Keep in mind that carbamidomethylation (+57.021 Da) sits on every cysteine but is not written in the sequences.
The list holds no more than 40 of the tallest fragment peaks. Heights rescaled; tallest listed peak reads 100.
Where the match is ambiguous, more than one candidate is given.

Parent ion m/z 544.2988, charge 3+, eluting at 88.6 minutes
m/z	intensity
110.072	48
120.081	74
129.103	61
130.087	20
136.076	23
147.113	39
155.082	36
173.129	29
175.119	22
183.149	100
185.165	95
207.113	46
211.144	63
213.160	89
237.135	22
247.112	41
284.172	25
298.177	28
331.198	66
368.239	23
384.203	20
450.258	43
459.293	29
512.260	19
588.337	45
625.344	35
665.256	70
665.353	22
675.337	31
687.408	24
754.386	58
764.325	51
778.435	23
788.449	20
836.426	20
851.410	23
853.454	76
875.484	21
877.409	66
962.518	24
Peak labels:
y1	147.113
y2	284.172
y4	512.260
y5	625.344
y6	754.386
y7	853.454
b3	450.258
b5	665.353
b6	778.435
y1-H2O	129.103
y1-NH3	130.087
y7-NH3	836.426
imm. H	110.072
Assignment: (+43.01)-RLHNTIVEINNHK
Confidence in the match: confident, 99%
Modifications: carbamylation on the N-terminus | Chemical formula: C69H115N25O21 | Precursor mass error: +2.8 ppm | Protein match: Structural maintenance of chromosomes protein 4 (SMC4, Q9NTJ3) | Location: 886-898 | Residues the ladder does not order: R1-H3, N4-T5

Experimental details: The sample analysed here came from Homo sapiens. Conditions of this sample: strain: HEK293T; material: cells; method: Q Exactive, data-dependent MS/MS. Proteins were cut into peptides with trypsin. Spectra were acquired by HCD fragmentation.